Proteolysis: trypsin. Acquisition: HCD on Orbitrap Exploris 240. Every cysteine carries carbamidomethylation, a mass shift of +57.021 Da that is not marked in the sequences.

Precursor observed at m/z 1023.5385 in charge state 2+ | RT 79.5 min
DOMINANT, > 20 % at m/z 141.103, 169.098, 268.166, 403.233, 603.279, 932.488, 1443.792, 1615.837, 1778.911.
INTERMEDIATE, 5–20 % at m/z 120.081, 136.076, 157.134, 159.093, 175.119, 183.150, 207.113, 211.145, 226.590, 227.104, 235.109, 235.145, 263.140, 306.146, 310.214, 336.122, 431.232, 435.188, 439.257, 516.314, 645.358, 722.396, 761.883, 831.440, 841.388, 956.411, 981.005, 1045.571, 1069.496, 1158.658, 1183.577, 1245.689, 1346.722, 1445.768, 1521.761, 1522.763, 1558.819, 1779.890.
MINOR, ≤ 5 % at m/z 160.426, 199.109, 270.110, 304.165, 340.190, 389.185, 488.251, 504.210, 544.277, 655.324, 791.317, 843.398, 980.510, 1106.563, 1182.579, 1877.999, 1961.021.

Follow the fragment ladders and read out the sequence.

In neutral form, the 2+ precursor at m/z 1023.5385 has a mass of 2045.062 Da.

y ladder from the C-terminus, baseline water + proton = 19.018:
y1 175.119: +156.101 = R
y2 304.165: +129.046 = E
y3 403.233: +99.068 = V
y4 516.314: +113.081 = L/I
y5 645.358: +129.044 = E
y6 831.440: +186.082 = W
y7 932.488: +101.048 = T
y8 1045.571: +113.083 = L/I
y9 1158.658: +113.087 = L/I
y10 1245.689: +87.031 = S
y12 1443.792: +198.103 = perhaps P + T (order unknown)
y13 1558.819: +115.027 = D
y14 1615.837: +57.018 = G
y15 1778.911: +163.074 = Y
Interval from the last y ion to the full peptide (MH+): 267.16 = an unresolved gap

The b series goes from the N-terminus, and its starting value is a proton (1.007):
b2 169.098: +168.091 = perhaps A + P (order unknown)
b3 268.166: +99.068 = V
b4 431.232: +163.066 = Y
b5 488.251: +57.019 = G
b6 603.279: +115.028 = D

Partial sequence: {168.091}VYGD{198.103}SLLTWELVER. Leu and Ile weigh the same, so both are written L.

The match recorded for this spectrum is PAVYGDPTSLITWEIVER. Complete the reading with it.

The gap of 168.091 is PA, calculated 168.090.
The gap of 198.103 is PT, calculated 198.100.
Whole peptide: calculated 2045.047 Da, measured 2045.062.

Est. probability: 0.99
Ion assignments:
1443.792: y12
169.098: b2
268.166: b3
603.279: b6
141.103: a2
1615.837: y14
932.488: y7
1778.911: y15
403.233: y3
136.076: imm(Y)
1045.571: y8
175.119: y1
1558.819: y13
1245.689: y10
1158.658: y9
336.122: internal YGD
831.440: y6
435.188: internal VYGD
431.232: b4
159.093: imm(W)
645.358: y5
516.314: y4
235.145: internal VY-CO
722.396: y12 2+
263.140: internal VY
304.165: y2
270.110: internal GDP
488.251: b5
199.109: internal PT